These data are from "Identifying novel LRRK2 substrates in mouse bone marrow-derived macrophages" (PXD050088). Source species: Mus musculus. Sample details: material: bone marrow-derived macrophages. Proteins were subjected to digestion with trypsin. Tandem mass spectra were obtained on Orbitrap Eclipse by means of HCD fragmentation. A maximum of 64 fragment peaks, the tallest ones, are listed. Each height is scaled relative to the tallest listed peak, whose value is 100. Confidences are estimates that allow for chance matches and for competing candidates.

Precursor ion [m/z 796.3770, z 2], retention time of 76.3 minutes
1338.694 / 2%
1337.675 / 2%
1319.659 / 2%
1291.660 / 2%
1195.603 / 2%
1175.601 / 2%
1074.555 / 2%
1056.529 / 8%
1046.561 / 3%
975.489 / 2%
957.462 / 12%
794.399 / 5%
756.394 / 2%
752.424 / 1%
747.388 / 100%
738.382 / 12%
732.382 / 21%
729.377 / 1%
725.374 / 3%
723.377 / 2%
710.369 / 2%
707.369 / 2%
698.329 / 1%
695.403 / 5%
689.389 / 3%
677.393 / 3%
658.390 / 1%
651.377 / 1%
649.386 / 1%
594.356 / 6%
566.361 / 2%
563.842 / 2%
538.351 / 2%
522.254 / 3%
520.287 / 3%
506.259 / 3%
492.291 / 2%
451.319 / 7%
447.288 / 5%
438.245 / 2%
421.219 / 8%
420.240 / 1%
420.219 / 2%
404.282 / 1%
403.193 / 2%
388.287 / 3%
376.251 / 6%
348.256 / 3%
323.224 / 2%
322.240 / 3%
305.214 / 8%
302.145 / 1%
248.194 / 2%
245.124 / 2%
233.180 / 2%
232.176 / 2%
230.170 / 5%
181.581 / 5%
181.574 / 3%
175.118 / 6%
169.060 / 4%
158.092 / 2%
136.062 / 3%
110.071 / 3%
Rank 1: [Acetyl]-S[Phospho]GLRVYSTSVTGSR
Probability correct: 0.99
Modifications: acetylation on the N-terminus and phosphorylation on S1; Theoretical neutral mass: 1590.7403 Da; Backbone bonds with an ion: 6 of 13; From protein: SH3 domain-binding glutamic acid-rich-like protein 3 (Sh3bgrl3, Q91VW3); Position in protein: 2-15; Taxon: Mus musculus; Residues the ladder does not order: S1-R4, T8-V10, T11-S13
Fragment matches:
1338.694 / 2% "n/a"
1337.675 / 2% "n/a"
1319.659 / 2% "b13-H3PO4"
1291.660 / 2% "n/a"
1195.603 / 2% "y11-NH3"
1175.601 / 2% "b11-H3PO4"
1074.555 / 2% "b10-H3PO4"
1056.529 / 8% "y10"
1046.561 / 3% "n/a"
975.489 / 2% "b9-H3PO4"
957.462 / 12% "y9"
794.399 / 5% "y8"
756.394 / 2% "n/a"
752.424 / 1% "n/a"
747.388 / 100% "precursor-H3PO4^2+"
738.382 / 12% "n/a"
732.382 / 21% "n/a"
729.377 / 1% "n/a"
725.374 / 3% "n/a"
723.377 / 2% "n/a"
710.369 / 2% "n/a"
707.369 / 2% "y7"
698.329 / 1% "n/a"
695.403 / 5% "n/a"
689.389 / 3% "n/a"
677.393 / 3% "n/a"
658.390 / 1% "n/a"
651.377 / 1% "n/a"
649.386 / 1% "n/a"
594.356 / 6% "n/a"
566.361 / 2% "n/a"
563.842 / 2% "n/a"
538.351 / 2% "n/a"
522.254 / 3% "n/a"
520.287 / 3% "n/a"
506.259 / 3% "n/a"
492.291 / 2% "n/a"
451.319 / 7% "n/a"
447.288 / 5% "n/a"
438.245 / 2% "b4-H3PO4"
421.219 / 8% "n/a"
420.240 / 1% "n/a"
420.219 / 2% "y4"
404.282 / 1% "n/a"
403.193 / 2% "y4-NH3"
388.287 / 3% "n/a"
376.251 / 6% "n/a"
348.256 / 3% "n/a"
323.224 / 2% "n/a"
322.240 / 3% "n/a"
305.214 / 8% "n/a"
302.145 / 1% "y3-NH3"
248.194 / 2% "n/a"
245.124 / 2% "y2-NH3"
233.180 / 2% "n/a"
232.176 / 2% "n/a"
230.170 / 5% "n/a"
181.581 / 5% "n/a"
181.574 / 3% "n/a"
175.118 / 6% "y1"
169.060 / 4% "b2-H3PO4"
158.092 / 2% "y1-NH3"
136.062 / 3% "n/a"
110.071 / 3% "n/a"